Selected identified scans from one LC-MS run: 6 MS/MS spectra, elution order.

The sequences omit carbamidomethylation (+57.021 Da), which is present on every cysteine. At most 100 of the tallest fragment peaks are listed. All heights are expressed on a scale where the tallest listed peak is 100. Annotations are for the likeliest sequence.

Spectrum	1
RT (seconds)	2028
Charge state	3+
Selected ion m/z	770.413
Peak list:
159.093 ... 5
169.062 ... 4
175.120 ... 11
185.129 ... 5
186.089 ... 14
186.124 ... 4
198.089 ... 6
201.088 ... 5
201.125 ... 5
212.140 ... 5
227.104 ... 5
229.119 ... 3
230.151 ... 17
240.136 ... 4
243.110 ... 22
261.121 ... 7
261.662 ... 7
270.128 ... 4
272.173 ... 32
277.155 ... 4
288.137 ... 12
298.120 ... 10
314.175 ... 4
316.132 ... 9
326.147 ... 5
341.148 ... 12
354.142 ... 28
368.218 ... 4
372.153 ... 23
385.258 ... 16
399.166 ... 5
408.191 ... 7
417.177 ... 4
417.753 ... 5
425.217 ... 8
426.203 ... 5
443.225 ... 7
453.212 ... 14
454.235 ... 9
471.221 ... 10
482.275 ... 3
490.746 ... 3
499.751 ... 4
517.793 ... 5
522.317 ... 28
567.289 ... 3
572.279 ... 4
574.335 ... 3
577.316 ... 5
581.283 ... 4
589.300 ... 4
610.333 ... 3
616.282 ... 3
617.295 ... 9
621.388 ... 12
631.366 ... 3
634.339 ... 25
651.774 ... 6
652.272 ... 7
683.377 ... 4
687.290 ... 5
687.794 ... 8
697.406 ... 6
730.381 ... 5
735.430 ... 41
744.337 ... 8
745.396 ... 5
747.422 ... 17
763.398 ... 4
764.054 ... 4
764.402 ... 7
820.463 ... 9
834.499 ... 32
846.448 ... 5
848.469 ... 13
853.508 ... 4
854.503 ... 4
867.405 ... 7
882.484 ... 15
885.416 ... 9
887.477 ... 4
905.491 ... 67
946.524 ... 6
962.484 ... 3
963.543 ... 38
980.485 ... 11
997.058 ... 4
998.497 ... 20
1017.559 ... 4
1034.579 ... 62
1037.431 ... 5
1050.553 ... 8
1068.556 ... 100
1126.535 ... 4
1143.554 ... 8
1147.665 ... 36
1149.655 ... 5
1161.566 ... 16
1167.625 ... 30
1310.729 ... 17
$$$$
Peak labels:
1034.579  y(9)
735.430  y(6)
963.543  y(8)
1147.665  y(10)
834.499  y(7)
272.173  y(2)
522.317  y(4)
998.497  b(8)
1310.729  y(11)
230.151  int(TK)
385.258  y(3)
1161.566  b(9)
882.484  y(15)++
288.137  a(2)
341.148  int(PEN)
621.388  y(5)
980.485  b(8)-H2O
175.120  y(1)
298.120  b(2)-H2O
454.235  int(PENL)
316.132  b(2)
885.416  b(7)
617.295  int(PENLY)
1143.554  b(9)-H2O
867.405  b(7)-H2O
261.662  y(4)++
764.402  parent-NH3+++
946.524  y(16)++
417.753  y(7)++
730.381  int(PENLYL)
159.093  immonium W
517.793  y(9)++
227.104  int(PE)
399.166  b(3)-H2O
212.140  int(TK-H2O)
201.125  int(EV-CO)
185.129  int(LA)
201.088  int(AE)
572.279  b(9)-H2O++
499.751  b(8)++
997.058  y(17)++
581.283  b(9)++
368.218  y(6)++
314.175  int(LAE)
1017.559  y(9)-NH3
417.177  b(3)
277.155  int(LY)
490.746  b(8)-H2O++
482.275  y(8)++
574.335  y(10)++
229.119  int(EV)
962.484  b(16)++
Proposed sequence: EWTKPENLYLAEVNVHLPR as its M+1 isotope
ID confidence: confident
Other candidates: -
Formula: C106H162N28O30; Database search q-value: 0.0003; Order not fixed by the main ion series: E1-W2, P5-N7

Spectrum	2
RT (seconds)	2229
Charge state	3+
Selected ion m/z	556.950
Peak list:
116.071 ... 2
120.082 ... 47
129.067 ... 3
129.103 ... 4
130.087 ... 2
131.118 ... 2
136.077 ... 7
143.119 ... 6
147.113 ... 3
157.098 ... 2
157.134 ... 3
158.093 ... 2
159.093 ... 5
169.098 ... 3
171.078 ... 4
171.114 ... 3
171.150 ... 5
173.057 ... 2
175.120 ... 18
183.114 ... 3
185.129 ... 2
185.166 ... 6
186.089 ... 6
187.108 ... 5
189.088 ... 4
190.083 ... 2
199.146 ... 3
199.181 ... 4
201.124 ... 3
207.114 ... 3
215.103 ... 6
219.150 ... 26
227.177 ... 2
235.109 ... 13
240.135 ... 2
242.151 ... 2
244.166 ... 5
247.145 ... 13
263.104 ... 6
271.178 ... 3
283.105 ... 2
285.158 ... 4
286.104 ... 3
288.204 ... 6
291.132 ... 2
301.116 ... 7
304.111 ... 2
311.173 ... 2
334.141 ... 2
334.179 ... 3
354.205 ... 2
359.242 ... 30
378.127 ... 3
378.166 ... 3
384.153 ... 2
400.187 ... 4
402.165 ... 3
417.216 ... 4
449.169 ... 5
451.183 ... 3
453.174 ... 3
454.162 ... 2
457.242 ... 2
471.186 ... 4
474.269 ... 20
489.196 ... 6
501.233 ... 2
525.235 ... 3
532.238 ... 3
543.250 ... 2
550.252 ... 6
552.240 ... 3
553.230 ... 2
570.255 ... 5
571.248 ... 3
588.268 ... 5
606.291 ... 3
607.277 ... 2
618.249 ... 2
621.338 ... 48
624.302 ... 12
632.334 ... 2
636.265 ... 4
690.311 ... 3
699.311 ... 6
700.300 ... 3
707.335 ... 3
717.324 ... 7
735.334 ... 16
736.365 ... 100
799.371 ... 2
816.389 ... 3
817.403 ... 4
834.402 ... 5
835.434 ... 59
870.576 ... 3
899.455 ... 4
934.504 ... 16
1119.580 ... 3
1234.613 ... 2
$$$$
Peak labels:
736.365  y(6)
835.434  y(7)
621.338  y(5)
120.082  immonium F
359.242  y(3)
219.150  a(2)
474.269  y(4)
175.120  y(1)
735.334  b(7)
934.504  y(8)
235.109  int(FS)
247.145  b(2)
301.116  int(N(deam)GQ)
717.324  b(7)-H2O
186.089  int(GQ)
288.204  y(2)
215.103  int(VD)
550.252  b(5)
263.104  int(DF)
171.150  int(VV-CO)
834.402  b(8)
449.169  int(DFDA)
187.108  int(VD-CO)
400.187  int(N(deam)GQV)
417.216  b(4)-H2O
171.078  int(ST-H2O)
189.088  int(ST)
285.158  int(GQV)
271.178  y(2)-NH3
402.165  int(TN(deam)GQ)
199.146  int(VV)
334.179  b(3)
707.335  a(7)
451.183  int(FSTN(deam))
1119.580  y(10)
207.114  int(FS-CO)
157.134  int(AI-CO)
816.389  b(8)-H2O
532.238  b(5)-H2O
607.277  b(6)
173.057  int(N(deam)G)
185.129  int(AI)
457.242  y(4)-NH3
1234.613  y(11)
334.141  int(FDA)
311.173  y(5)++
158.093  y(1)-NH3
Proposed sequence: VFSTN(deam)GQVVDFDAIR
ID confidence: confident
Other candidates: -
Formula: C74H113N19O25; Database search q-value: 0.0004; Order not fixed by the main ion series: V1-F2

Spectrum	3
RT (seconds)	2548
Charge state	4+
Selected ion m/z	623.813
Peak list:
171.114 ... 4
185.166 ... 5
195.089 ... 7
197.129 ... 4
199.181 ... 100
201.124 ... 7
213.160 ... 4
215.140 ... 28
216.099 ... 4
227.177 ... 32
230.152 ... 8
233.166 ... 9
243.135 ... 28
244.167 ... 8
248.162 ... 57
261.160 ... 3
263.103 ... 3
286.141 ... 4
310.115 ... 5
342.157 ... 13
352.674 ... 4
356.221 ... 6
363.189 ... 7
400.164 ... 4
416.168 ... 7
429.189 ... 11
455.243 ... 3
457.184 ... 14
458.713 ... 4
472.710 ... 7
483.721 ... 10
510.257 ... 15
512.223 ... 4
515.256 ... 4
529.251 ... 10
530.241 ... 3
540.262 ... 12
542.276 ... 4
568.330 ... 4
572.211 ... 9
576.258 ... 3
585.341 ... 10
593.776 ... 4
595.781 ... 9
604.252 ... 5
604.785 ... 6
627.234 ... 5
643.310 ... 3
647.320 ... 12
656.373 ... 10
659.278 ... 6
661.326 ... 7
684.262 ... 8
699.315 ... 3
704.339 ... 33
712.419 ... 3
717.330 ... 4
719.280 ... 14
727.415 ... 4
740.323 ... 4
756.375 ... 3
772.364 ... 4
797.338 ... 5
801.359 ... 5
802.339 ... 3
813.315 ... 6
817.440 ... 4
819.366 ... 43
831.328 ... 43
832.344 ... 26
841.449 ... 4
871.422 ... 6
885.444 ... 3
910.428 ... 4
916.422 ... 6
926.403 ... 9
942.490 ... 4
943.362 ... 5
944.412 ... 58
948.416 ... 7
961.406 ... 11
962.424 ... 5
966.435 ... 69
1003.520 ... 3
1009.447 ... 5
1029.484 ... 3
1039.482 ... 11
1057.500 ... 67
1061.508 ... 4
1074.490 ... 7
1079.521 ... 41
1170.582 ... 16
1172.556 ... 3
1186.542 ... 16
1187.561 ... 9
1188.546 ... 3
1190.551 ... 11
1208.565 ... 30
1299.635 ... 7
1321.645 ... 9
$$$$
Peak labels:
199.181  a(2)
966.435  y(8)
1057.500  b(10)
248.162  y(2)
819.366  y(7)
1079.521  y(9)
704.339  y(6)
227.177  b(2)
1208.565  y(10)
243.135  int(LE)
215.140  int(LE-CO)
1170.582  b(11)
510.257  y(4)
457.184  int(FDGH)
342.157  int(FGH)
647.320  y(5)
540.262  y(9)++
1190.551  y(10)-H2O
1039.482  b(10)-H2O
429.189  int(FGHS)
483.721  y(8)++
529.251  b(10)++
1321.645  y(11)
595.781  y(10)-H2O++
233.166  int(LF-CO)
230.152  y(2)-H2O
195.089  int(GH)
661.326  y(11)++
948.416  y(8)-H2O
363.189  y(3)
356.221  int(ILE)
604.785  y(10)++
801.359  y(7)-H2O
310.115  int(DGH)
352.674  y(6)++
568.330  b(5)
910.428  y(16)-NH3++
1061.508  y(9)-H2O
286.141  int(GDI)
400.164  int(HFD)
455.243  int(LFGH)
802.339  y(7)-NH3
263.103  int(FD)
885.444  b(8)
261.160  int(LF)
Proposed sequence: LLFGHSTEGDILELFDGHFDTK as its M+1 isotope
ID confidence: confident
Other candidates: -
Formula: C114H167N27O36; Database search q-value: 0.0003; Order not fixed by the main ion series: F3-H5, S6-E8, G9-D10, T21-K22

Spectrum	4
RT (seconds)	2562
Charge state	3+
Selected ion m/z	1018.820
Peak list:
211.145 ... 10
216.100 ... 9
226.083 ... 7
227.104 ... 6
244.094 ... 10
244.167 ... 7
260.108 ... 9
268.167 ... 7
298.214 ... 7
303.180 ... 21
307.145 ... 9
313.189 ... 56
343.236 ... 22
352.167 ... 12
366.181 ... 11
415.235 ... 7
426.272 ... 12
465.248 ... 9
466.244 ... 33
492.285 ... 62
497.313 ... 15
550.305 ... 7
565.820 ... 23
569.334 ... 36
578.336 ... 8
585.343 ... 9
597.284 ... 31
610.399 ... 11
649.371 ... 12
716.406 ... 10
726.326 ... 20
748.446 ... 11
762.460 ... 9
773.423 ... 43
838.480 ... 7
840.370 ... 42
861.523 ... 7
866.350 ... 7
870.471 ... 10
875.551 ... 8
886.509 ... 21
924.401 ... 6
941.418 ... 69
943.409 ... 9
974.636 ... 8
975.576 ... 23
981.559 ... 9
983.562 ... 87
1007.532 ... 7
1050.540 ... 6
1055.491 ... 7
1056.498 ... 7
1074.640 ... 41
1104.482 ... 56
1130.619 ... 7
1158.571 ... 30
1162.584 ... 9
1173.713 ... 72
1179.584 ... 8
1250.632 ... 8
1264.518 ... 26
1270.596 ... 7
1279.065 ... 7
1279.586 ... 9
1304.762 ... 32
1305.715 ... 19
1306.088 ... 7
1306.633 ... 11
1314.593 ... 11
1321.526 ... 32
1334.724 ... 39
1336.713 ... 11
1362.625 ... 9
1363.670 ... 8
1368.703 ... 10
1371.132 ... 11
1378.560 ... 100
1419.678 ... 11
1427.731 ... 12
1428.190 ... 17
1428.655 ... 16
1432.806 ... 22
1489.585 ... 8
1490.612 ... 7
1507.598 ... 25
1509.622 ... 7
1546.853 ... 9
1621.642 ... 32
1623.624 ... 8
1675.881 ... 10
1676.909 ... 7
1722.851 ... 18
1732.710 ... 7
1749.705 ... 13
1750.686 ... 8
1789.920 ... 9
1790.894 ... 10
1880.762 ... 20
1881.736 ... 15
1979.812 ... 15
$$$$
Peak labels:
1378.560  y(11)
1173.713  b(11)
941.418  y(7)
1104.482  y(8)
313.189  b(3)
840.370  y(6)
1074.640  b(10)
466.244  y(3)
1321.526  y(10)
1304.762  b(12)
1621.642  y(13)
597.284  y(4)
1264.518  y(9)
1507.598  y(12)
975.576  b(9)
1432.806  b(13)
303.180  y(2)
726.326  y(5)
1880.762  y(15)
497.313  b(5)
1979.812  y(16)
1749.705  y(14)
426.272  b(4)
1314.593  y(22)++
610.399  b(6)
1371.132  y(23)++
366.181  int(VEH)
1675.881  b(15)
244.094  int(NE)
1789.920  b(17)
1546.853  b(14)
216.100  int(TN)
260.108  int(MQ)
465.248  int(VEHV)
1362.625  y(23)-NH3++
1489.585  y(12)-H2O
1279.065  y(21)++
298.214  int(LLA)
866.350  y(14)-H2O++
1306.088  y(22)-NH3++
226.083  int(NE-H2O)
924.401  y(7)-NH3
Proposed sequence: AQLLALVEHVVMQNEGGCYTNEMYQR as its M+1 isotope
ID confidence: confident
Other candidates: -
Formula: C130H205N37O42S3; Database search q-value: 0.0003; Order not fixed by the main ion series: A1-L3, V7-H9, Q25-R26

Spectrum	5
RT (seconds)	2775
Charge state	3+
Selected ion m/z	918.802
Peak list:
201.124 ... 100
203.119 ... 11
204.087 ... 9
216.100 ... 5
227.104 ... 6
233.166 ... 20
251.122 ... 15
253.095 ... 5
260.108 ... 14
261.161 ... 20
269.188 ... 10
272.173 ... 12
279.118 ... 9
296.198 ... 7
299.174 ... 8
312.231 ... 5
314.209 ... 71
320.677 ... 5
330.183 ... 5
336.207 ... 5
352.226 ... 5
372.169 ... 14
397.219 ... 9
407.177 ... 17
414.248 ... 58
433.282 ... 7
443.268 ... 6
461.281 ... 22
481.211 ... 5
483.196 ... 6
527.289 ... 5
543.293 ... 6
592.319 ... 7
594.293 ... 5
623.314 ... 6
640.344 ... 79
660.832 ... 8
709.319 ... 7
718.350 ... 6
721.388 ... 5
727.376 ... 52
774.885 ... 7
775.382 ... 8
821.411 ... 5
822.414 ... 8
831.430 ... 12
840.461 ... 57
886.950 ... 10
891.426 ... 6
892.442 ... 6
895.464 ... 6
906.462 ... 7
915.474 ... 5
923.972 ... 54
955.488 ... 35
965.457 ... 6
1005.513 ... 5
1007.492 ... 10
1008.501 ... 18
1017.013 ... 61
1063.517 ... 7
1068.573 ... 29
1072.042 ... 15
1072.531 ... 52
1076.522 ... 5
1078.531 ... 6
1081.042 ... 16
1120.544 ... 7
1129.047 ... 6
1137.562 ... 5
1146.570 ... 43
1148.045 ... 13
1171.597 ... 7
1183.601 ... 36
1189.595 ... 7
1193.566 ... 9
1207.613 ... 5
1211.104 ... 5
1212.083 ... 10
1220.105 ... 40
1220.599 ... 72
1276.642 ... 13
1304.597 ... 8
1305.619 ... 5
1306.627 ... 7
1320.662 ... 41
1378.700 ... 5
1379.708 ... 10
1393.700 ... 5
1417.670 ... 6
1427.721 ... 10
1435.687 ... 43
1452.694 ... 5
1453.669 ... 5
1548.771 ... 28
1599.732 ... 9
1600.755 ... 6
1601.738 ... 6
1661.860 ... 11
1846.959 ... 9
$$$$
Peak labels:
201.124  b(2)
640.344  y(6)
1220.599  y(21)++ M+1
314.209  b(3)
1017.013  y(18)++
414.248  y(4)
840.461  y(8)
923.972  y(17)++
727.376  y(7)
1072.531  y(19)-NH3++
1146.570  y(20)++
1435.687  y(13)
1320.662  y(12)
1220.105  y(21)++
1183.601  y(11)
955.488  y(9)
1068.573  y(10)
1548.771  y(14)
461.281  b(4)
233.166  int(IF-CO)
261.161  int(IF)
1008.501  y(18)-NH3++
407.177  int(FMQ)
1081.042  y(19)++
1072.042  y(19)-H2O++
251.122  int(FM-CO)
372.169  int(QWG)
260.108  int(MQ)
1276.642  y(22)++
831.430  y(15)++
1661.860  y(15)
886.950  y(16)-NH3++
279.118  int(FM)
397.219  y(4)-NH3
299.174  int(GQL)
660.832  y(12)++
775.382  y(14)++ M+1
774.885  y(14)++
296.198  b(3)-H2O
906.462  b(7)
433.282  a(4)
592.319  b(5)
895.464  y(16)++
718.350  y(13)++
227.104  int(PE)
543.293  y(5)
623.314  y(6)-NH3
1417.670  y(13)-H2O
443.268  b(4)-H2O
320.677  y(6)++
1137.562  y(20)-H2O++
253.095  int(DH)
Proposed sequence: SLIFMQWGQLLDHDLDLSPEPAAR as its M+2 isotope
ID confidence: confident
Other candidates: -
Formula: C124H190N32O37S; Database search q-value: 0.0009; Order not fixed by the main ion series: S1-L2, P21-R24

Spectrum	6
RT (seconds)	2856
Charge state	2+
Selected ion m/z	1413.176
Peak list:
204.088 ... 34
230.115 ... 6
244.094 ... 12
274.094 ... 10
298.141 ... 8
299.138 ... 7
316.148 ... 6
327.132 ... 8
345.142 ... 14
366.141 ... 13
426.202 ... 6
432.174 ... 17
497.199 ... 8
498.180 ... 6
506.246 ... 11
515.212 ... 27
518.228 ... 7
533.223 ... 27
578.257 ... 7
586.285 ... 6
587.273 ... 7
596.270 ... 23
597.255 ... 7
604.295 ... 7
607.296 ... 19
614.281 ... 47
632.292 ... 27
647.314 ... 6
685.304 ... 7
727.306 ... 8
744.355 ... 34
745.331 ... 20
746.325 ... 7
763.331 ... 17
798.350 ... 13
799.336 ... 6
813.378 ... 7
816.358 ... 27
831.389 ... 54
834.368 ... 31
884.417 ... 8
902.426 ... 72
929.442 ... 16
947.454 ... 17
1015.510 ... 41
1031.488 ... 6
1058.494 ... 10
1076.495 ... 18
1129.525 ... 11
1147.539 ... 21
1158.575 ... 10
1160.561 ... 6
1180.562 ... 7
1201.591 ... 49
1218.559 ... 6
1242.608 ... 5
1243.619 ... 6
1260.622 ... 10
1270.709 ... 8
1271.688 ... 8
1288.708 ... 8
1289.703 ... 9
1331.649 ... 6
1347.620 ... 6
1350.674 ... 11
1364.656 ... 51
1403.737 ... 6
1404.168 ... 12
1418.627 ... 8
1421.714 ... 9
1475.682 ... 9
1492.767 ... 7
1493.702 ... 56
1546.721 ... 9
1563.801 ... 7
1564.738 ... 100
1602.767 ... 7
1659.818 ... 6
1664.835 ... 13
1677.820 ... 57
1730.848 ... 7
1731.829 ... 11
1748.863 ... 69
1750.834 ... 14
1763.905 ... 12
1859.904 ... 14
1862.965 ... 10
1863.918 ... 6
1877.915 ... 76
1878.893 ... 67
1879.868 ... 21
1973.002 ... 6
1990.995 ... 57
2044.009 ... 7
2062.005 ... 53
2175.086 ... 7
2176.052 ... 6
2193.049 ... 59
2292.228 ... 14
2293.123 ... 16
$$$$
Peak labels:
1564.738  y(13)
1877.915  y(16)
902.426  y(8)
1748.863  y(15)
2193.049  y(19)
1990.995  y(17)
1677.820  y(14)
1493.702  y(12)
831.389  y(7)
2062.005  y(18)
1364.656  y(11)
1201.591  y(10)
614.281  b(6)-H2O
1015.510  y(9)
744.355  y(6)
834.368  b(8)
533.223  b(5)
632.292  b(6)
515.212  b(5)-H2O
816.358  b(8)-H2O
1147.539  b(11)
745.331  b(7)-H2O
607.296  y(5)
1076.495  b(10)
947.454  b(9)
432.174  b(4)
763.331  b(7)
929.442  b(9)-H2O
1859.904  y(16)-H2O
345.142  int(TQD)
244.094  int(QD)
1404.168  parent-NH3++
1129.525  b(11)-H2O
506.246  y(4)
1731.829  y(15)-NH3
1260.622  b(12)
1058.494  b(10)-H2O
1546.721  y(13)-H2O
1475.682  y(12)-H2O
327.132  int(TQD-H2O)
884.417  y(8)-H2O
813.378  y(7)-H2O
1730.848  y(15)-H2O
2044.009  y(18)-H2O
299.138  b(3)-H2O
604.295  a(6)
1659.818  y(14)-H2O
1243.619  b(12)-H2O M+1
1347.620  y(11)-NH3
2176.052  y(19)-NH3
1331.649  b(13)
230.115  int(TQ)
1242.608  b(12)-H2O
Proposed sequence: STQDTVMALEALAEYWIASHTTEEK as its M+1 isotope
ID confidence: confident
Other candidates: -
Formula: C123H190N30O44S; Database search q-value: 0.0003; Order not fixed by the main ion series: S1-D4, T22-K25

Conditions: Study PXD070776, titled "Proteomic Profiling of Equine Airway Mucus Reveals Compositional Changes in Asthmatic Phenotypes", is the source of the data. Species of origin: Equus caballus. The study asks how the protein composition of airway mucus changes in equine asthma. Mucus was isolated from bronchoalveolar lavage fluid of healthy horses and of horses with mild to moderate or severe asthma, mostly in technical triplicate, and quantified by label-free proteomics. Conditions of this sample: material: airway mucus from bronchoalveolar lavage fluid; extract: Alcian Blue precipitated mucus pellet, FASP tryptic digest. Protease used: trypsin. The peptide ions were fragmented by HCD; the mass spectrometer was Q Exactive HF.